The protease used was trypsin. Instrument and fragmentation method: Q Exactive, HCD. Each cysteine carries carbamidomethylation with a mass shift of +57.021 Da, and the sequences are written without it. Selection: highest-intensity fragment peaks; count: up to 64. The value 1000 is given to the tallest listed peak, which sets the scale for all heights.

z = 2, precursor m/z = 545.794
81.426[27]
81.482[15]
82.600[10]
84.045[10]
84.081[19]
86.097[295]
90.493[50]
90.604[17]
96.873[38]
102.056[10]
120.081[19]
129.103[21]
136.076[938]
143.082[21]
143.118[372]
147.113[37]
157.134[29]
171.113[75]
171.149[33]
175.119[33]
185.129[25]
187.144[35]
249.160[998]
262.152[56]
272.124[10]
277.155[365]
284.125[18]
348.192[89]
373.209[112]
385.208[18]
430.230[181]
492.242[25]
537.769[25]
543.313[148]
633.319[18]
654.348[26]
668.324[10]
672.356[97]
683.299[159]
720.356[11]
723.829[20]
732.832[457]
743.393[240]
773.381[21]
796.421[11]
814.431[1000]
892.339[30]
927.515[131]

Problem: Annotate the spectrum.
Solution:
Imm-E-18	84.045
Imm-K-17	84.081
Imm-L/I	86.097
Imm-E	102.056
y1-18	129.103
Imm-Y	136.076
int. AA	143.082
int. LG-28	143.118
y1	147.113
int. LA-28	157.134
int. LG	171.113
int. LA	185.129
a2	249.160
int. AAE	272.124
b2	277.155
int. GPE	284.125
b3	348.192
y3	373.209
int. LAAE	385.208
y4	430.230
y5	543.313
y6-18	654.348
y6	672.356
y7	743.393
y8-18	796.421
y8	814.431
y9	927.515

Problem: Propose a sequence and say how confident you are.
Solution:
- YLAAELGPEK - high

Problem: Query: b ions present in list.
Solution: b2 and b3.

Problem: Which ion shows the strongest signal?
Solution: m/z 814.431: y8, the last 8 residues (AAELGPEK), charge 1+.

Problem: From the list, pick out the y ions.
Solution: y1, y3, y4, y5, y6, y7, y8 and y9.

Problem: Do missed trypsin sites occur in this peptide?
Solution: No site was missed.